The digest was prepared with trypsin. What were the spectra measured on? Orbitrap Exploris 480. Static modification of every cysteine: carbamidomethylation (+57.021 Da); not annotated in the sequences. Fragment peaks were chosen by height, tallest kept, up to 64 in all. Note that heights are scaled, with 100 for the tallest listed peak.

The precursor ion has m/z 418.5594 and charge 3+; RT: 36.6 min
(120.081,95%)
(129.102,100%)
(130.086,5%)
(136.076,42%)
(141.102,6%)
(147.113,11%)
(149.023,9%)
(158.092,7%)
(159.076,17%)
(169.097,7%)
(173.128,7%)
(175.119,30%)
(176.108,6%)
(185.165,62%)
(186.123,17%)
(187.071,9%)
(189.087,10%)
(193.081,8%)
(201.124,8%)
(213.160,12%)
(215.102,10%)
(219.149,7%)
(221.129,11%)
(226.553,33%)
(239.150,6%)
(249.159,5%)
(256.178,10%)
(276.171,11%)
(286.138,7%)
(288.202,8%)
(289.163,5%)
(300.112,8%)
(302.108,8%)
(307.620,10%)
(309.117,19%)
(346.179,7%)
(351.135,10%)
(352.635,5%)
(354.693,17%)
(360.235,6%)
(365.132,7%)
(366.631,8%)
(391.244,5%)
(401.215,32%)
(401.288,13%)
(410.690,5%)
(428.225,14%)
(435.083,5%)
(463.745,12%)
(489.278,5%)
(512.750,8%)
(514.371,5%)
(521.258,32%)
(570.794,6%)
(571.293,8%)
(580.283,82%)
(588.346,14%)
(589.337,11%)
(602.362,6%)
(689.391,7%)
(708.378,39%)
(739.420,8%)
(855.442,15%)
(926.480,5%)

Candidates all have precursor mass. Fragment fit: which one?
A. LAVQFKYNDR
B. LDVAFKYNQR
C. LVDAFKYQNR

Answer: C (LVDAFKYQNR). How many b and y ions does each candidate match? 2 for A, 9 for B and 12 for C.

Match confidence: confident
Peak annotations: F immonium 120.08, Y immonium 136.08, y1-NH3 158.09, internal DA-CO 159.08, y1 175.12, a2 185.17, internal DA 187.07, b2 213.16, internal VD 215.10, internal FK 276.17, internal VDA 286.14, y2 289.16, y5-NH3 2+ 346.18, y5 2+ 354.69, y6 2+ 428.23, y7 2+ 463.75, y8-NH3 2+ 512.75, y8 2+ 521.26, y9 2+ 570.79, y9 2+ 13C 571.29, y4 580.28, y5 708.38, y6 855.44, y7 926.48